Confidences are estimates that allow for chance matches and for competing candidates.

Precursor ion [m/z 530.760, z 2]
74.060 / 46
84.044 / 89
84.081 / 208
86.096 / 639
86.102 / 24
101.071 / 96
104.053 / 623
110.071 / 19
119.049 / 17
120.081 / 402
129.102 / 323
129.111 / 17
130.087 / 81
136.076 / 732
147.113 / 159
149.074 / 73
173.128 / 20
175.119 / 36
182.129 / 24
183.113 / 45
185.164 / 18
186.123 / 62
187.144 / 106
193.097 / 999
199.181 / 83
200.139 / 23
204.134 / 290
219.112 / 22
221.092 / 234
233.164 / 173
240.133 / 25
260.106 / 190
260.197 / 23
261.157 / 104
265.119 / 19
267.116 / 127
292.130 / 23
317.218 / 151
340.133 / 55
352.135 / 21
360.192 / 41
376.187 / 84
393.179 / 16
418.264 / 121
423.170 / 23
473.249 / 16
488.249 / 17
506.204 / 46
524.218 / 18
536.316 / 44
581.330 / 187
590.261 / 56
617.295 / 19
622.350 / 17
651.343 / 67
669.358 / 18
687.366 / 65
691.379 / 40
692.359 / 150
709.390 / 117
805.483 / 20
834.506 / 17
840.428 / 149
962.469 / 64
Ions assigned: 147.11 [y1+ +K] | 204.13 [y2+ +G] | 317.22 [y3+ +I] | 418.26 [y4+ +T] | 581.33 [y5+ +Y] | 709.39 [y6+ +Q] | 840.43 [y7+ +M] | 221.09 [b2+ +GY] | 352.14 [b3+ +M] | 129.10 [y1-H2O+] | 130.09 [y1-NH3+] | 186.12 [y2-H2O+] | 691.38 [y6-H2O+] | 692.36 [y6-NH3+] | 193.10 [a2+] | 260.11 [int(MQ)] | 265.12 [int(YT)] | 292.13 [int(QY)] | 393.18 [int(QYT)] | 423.17 [int(YMQ)] | 524.22 [int(MQYT)] | 74.06 [imm T] | 84.04 [imm Q-NH3] | 84.08 [imm K-NH3] | 86.10 [imm L/I] | 101.07 [imm Q] | 104.05 [imm M] | 136.08 [imm Y]
Best hit: GYMQYTIGK (high, 99%)
Chemical formula: C48H73N11O14S | Calculated mass: 1059.5059 Da | Share of listed intensity explained: 74% | Bond coverage: 7 of 8 | From protein: tRNA-specific 2-thiouridylase MnmA (mnmA, O25893) | Protein positions: 226-234 | Organism: Helicobacter pylori | Measured neutral mass: 1059.505 Da | Order taken from the database: G1-Y2

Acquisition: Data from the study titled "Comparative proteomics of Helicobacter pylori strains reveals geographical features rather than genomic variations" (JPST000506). Proteolytic enzyme: trypsin.